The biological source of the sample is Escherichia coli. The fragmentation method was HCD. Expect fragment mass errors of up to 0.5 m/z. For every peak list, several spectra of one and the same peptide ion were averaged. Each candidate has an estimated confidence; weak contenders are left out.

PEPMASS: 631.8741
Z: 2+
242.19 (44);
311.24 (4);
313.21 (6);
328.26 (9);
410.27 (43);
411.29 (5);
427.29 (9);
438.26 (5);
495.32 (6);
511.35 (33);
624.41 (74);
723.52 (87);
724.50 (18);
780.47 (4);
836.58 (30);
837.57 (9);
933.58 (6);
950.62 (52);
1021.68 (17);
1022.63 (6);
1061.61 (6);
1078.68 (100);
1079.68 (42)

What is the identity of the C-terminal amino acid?
Lysine, i.e. K.

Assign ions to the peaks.
| m/z | ion |
|---|---|
| 242.19 | b3 |
| 313.21 | b4 |
| 410.27 | b5-NH3 |
| 411.29 | b5-NH3 13C |
| 427.29 | b5 |
| 511.35 | y10 2+ |
| 624.41 | y6 |
| 723.52 | y7 |
| 724.50 | y7 13C |
| 836.58 | y8 |
| 837.57 | y8 13C |
| 933.58 | y9-NH3 |
| 950.62 | y9 |
| 1021.68 | y10 |
| 1022.63 | y10 13C |
| 1061.61 | y11-NH3 |
| 1078.68 | y11 |
| 1079.68 | y11 13C |

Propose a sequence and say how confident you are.
ALGANLVL[Label:13C(6)]TEGAK (confidence 99%)

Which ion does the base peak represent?
Identity of m/z 1078.68: y11 - the last 11 residues (GANLVLTEGAK), charge 1+.

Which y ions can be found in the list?
y6, y7, y8, y9, y10 and y11.

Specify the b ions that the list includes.
b3, b4 and b5.